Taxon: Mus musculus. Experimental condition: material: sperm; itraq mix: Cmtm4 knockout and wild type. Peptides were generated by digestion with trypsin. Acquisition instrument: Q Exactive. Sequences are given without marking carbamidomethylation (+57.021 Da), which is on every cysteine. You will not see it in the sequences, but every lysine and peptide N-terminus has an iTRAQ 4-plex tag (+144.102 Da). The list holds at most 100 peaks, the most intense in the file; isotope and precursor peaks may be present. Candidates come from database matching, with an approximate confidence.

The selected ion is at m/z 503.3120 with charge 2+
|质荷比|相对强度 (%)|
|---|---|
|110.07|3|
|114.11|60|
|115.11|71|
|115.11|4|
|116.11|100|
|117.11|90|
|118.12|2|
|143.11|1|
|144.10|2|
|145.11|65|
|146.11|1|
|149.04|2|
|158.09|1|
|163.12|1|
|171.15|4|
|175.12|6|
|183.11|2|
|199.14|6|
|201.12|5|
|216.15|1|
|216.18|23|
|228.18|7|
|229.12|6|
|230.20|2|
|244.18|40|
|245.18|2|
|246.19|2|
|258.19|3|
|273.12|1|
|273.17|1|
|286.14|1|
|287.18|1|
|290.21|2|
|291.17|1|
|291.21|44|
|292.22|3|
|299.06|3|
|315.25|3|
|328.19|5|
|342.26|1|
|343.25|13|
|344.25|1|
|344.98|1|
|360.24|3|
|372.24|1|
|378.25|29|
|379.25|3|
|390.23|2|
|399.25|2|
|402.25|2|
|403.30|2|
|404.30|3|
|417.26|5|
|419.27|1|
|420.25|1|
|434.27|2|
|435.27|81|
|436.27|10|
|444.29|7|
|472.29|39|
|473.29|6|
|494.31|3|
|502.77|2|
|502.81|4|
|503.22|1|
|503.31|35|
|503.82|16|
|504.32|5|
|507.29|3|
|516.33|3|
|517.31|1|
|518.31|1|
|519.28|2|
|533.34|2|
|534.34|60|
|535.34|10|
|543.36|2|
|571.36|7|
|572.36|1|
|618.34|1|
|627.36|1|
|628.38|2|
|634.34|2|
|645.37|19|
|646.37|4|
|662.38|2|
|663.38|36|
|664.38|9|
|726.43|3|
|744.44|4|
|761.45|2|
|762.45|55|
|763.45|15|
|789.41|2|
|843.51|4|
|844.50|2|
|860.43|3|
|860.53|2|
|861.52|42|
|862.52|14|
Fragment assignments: 114.11 [tag reporter] | 115.11 [tag reporter] | 115.11 [tag reporter] | 116.11 [tag reporter] | 117.11 [tag reporter] | 118.12 [tag reporter isotope] | 145.11 [intact tag] | 146.11 [intact tag isotope] | 201.12 [VE-CO internal] | 216.18 [a1+] | 229.12 [VE internal] | 244.18 [b1+] | 245.18 [b1+ isotope] | 286.14 [EVG internal] | 291.21 [y1+] | 292.22 [y1+ isotope] | 315.25 [a2+] | 328.19 [VEV internal] | 343.25 [b2+] | 344.25 [b2+ isotope] | 360.24 [y2-H2O+] | 378.25 [y2+] | 379.25 [y2+ isotope] | 417.26 [y3-H2O+] | 435.27 [y3+] | 436.27 [y3+ isotope] | 444.29 [a3+] | 472.29 [b3+] | 473.29 [b3+ isotope] | 494.31 [precursor-H2O++] | 503.31 [precursor++] | 503.82 [precursor++ isotope] | 504.32 [precursor++ 2nd isotope] | 516.33 [y4-H2O+] | 517.31 [y4-NH3+] | 534.34 [y4+] | 535.34 [y4+ isotope] | 543.36 [a4+] | 571.36 [b4+] | 572.36 [b4+ isotope] | 628.38 [b5+] | 645.37 [y5-H2O+] | 646.37 [y5-H2O+ isotope] | 663.38 [y5+] | 664.38 [y5+ isotope] | 744.44 [y6-H2O+] | 762.45 [y6+] | 763.45 [y6+ isotope]
Best match: VVEVGSK (99%)
Chemical formula: C39[13C]6H80N10[15N]2O13; Error: -1.5 ppm; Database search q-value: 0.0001; Neutral mass: 1004.609 Da; Order taken from the database: none